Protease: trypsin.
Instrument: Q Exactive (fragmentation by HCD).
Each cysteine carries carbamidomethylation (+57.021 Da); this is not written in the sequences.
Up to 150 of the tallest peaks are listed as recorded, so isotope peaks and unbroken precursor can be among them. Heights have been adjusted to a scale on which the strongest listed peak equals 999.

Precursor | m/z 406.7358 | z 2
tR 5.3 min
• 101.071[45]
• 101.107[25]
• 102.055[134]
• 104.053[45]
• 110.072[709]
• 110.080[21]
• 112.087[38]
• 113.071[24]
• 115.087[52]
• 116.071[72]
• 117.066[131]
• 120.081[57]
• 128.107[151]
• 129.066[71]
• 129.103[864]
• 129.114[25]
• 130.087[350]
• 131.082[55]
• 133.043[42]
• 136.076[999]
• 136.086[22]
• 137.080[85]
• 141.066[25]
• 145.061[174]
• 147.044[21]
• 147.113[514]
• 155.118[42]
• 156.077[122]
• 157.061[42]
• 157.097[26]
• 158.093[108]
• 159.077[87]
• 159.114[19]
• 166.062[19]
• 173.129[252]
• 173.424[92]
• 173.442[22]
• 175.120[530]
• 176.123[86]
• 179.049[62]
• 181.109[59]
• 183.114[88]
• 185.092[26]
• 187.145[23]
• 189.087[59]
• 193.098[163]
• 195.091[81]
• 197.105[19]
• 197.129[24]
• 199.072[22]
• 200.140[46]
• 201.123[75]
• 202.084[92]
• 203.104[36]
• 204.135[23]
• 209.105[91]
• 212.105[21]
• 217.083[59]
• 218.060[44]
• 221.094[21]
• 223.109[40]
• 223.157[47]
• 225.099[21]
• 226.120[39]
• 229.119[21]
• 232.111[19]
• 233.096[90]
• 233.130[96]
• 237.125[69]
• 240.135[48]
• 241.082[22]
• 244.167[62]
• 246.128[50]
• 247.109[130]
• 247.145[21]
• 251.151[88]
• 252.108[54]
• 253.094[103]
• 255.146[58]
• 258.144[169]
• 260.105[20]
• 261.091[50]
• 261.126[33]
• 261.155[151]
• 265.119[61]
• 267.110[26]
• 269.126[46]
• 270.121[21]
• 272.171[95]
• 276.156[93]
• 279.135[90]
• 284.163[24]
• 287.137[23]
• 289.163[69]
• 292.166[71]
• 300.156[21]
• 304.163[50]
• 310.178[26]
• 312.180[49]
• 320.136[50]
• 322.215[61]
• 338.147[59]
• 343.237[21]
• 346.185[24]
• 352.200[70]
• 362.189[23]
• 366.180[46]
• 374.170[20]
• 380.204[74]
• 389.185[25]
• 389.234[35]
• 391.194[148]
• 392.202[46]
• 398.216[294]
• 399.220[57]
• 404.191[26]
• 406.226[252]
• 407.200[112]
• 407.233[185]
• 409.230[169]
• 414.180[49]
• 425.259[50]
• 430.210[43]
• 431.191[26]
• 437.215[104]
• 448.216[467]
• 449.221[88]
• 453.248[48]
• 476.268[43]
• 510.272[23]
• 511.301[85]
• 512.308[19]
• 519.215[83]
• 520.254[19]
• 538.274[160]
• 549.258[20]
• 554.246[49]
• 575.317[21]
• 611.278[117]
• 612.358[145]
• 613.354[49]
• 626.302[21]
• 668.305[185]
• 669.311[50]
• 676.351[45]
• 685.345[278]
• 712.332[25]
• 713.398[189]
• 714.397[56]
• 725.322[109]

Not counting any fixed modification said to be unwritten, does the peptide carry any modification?
None to report.

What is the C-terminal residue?
K (lysine).

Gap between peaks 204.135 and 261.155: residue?
A residue mass of 57.021, that of glycine (G), matches the observed gap of 57.020.

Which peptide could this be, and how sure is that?
VTTLHGGK
Probability: 0.99

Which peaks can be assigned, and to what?
ion	m/z
y_1	147.11
y_2	204.14
y_3	261.16
y_4	398.22
y_5	511.30
y_7	713.40
b_2	201.12
y_1-18	129.10
y_1-17	130.09
y_4-18	380.20
b_2-18	183.11
b_3-18	284.16
a_2	173.13
internal-HGG	252.11
internal-TLH	352.20
internal-TTLH	453.25
imm K	101.11
imm H	110.07
y_4 isotope	399.22
y_5 isotope	512.31
y_7 isotope	714.40

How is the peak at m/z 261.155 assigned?
What appears at m/z 261.155 is y_3, namely the last 3 residues (GGK), charge 1+.

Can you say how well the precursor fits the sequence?
The error is +2.3 ppm relative to the theoretical m/z of 406.7349.

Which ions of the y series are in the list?
y1, y2, y3, y4, y5 and y7.